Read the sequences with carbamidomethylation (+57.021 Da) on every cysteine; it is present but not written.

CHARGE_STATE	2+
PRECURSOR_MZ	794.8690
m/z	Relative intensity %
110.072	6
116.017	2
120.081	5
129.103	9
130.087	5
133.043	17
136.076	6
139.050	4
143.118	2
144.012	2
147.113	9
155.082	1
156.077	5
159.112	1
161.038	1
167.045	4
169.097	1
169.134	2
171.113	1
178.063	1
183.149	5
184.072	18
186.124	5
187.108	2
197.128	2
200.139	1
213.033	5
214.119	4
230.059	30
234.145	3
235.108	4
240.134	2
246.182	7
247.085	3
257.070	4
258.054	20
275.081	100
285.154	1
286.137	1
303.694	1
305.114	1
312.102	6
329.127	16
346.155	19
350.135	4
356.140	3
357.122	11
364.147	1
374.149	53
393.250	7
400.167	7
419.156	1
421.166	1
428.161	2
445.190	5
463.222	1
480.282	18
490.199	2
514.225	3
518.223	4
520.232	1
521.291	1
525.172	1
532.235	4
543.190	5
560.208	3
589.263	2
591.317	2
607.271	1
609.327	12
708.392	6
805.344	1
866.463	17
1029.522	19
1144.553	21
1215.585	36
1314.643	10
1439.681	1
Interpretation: CNVADYASVESFVK
Assignment confidence: 99%
Also possible: none in contention
Chemical formula: C69H105N17O24S
Calculated monoisotopic mass: 1587.7239 Da
Precursor mass error: -0.3 ppm
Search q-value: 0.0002
Source protein: L-xylulose reductase (BJF96_g3324, A0A2J8C9H0)
Order taken from the database: C1-N2, A7-S8
Fragment annotation: 120.081 Imm-F, 129.103 y1-H2O, 130.087 y1-NH3, 133.043 a1, 136.076 Imm-Y, 143.118 internal-VA-CO, 147.113 y1, 159.112 internal-SV-CO, 169.097 internal-SV-H2O, 171.113 internal-VA, 186.124 internal-NV-CO, 187.108 internal-SV, 214.119 internal-NV, 235.108 internal-YA, 246.182 y2, 247.085 a2, 257.070 b2-H2O, 258.054 b2-NH3, 275.081 b2, 285.154 internal-NVA, 346.155 a3, 350.135 internal-ADY, 356.140 b3-H2O, 357.122 b3-NH3, 374.149 b3, 393.250 y3, 428.161 b4-NH3, 445.190 b4, 463.222 internal-VESF, 480.282 y4, 543.190 b5-NH3, 560.208 b5, 591.317 y5-H2O, 609.327 y5, 708.392 y6, 866.463 y8, 1029.522 y9, 1144.553 y10, 1215.585 y11

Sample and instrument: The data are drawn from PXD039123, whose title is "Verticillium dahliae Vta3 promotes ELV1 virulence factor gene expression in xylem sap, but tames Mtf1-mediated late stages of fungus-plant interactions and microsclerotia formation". Species sampled: Verticillium dahliae JR2. The sample: strain: JR2; material: mycelium; medium: potato dextrose medium; time: 5 days growth; extract: GFP-Trap pull-down eluate. The sample was digested using trypsin. What were the spectra measured on? Q Exactive HF. Processing: isotope clusters collapsed and converted to charge 1; other peaks left as measured.